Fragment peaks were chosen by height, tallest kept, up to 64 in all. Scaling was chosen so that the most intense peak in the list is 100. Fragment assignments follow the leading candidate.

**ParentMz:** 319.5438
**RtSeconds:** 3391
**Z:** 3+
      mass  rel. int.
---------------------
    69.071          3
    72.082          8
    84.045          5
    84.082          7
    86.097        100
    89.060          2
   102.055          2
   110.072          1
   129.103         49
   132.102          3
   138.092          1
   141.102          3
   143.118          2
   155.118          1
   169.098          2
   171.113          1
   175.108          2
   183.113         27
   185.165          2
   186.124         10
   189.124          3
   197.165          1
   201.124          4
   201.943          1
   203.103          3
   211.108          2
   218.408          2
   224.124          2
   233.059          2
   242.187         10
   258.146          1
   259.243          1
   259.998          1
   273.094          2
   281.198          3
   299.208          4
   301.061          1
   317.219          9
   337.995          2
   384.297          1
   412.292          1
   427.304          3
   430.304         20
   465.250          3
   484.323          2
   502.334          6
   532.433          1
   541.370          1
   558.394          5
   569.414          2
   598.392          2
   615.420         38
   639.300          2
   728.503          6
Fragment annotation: 72.082 is Imm-V | 84.045 is Imm-E-H2O | 84.082 is Imm-K-NH3 | 86.097 is Imm-L/I | 102.055 is a1 | 132.102 is y1 | 171.113 is y2-H2O | 186.124 is int(GK) | 189.124 is y2 | 201.124 is a2 | 211.108 is b2-H2O | 242.187 is int(KL) | 299.208 is y3-H2O | 317.219 is y3 | 412.292 is y4-H2O | 427.304 is int(GKLK) | 430.304 is y4 | 541.370 is y5-NH3 | 558.394 is y5 | 598.392 is y6-NH3 | 615.420 is y6 | 728.503 is y7
Suggested sequence: EVIGKLKGL
Certainty: 99%
Calculated monoisotopic mass: 955.6066 Da
Matched intensity: 65%
Bonds covered: 7 of 8
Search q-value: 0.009
Protein match: Nesprin-2 (SYNE2, Q8WXH0)
Species: Homo sapiens
Order not fixed by the main ion series: E1-V2

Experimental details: The material is from Homo sapiens. The sample: extract: MHC class I immunoprecipitated peptides. Note that the peptides were measured with no protease digestion. Mass spectrometer used: orbitrap.